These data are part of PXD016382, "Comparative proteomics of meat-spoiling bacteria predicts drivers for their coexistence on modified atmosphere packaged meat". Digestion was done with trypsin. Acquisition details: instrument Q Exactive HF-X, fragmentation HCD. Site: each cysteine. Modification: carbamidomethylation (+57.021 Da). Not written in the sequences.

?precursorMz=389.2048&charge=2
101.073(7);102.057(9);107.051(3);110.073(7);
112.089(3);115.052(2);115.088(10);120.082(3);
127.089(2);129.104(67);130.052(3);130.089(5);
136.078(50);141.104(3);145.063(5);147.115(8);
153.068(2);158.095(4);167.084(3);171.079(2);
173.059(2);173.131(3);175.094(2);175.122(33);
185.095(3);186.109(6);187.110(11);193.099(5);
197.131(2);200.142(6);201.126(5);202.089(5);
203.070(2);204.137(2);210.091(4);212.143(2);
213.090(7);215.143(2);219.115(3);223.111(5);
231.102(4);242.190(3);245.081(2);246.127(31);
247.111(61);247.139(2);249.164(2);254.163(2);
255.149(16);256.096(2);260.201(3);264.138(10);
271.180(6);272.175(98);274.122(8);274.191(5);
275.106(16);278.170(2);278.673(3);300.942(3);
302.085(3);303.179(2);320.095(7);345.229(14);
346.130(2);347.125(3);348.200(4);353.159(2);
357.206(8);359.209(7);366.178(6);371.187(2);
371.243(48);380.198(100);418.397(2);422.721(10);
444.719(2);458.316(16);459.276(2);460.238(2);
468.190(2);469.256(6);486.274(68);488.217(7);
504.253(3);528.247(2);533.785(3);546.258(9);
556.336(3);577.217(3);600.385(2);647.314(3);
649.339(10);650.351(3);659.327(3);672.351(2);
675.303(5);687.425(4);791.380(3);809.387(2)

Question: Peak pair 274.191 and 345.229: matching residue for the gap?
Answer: Taking the difference yields 71.038, in agreement with alanine (A), residue mass 71.037.

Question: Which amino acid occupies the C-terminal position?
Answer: R = arginine.

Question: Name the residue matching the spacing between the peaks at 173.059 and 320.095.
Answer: gap=147.036; residue=methionine (M) with oxidation; residue mass=147.035

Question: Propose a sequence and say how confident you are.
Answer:
1. DGM[+15.9949]IAVR	almost certain

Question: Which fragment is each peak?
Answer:
175.122,y1
274.191,y2
345.229,y3
458.316,y4
303.179,y5^2+
173.059,b2
320.095,b3
158.095,y1-NH3
271.180,y5-CH4SO^2+
256.096,b3-CH4SO
302.085,b3-H2O
145.063,a2
357.206,precursor-CH4SO^2+
380.198,precursor-H2O^2+
112.089,imm(R-NH3)

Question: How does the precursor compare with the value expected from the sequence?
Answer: The theoretical m/z is 389.1998, which gives an error of +12.8 ppm.

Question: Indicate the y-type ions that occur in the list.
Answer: y1, y2, y3, y4 and y5.

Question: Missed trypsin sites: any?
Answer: None.

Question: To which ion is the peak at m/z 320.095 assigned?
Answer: The identity of the m/z 320.095 peak is b3: the first 3 residues (DGM), charge 1+.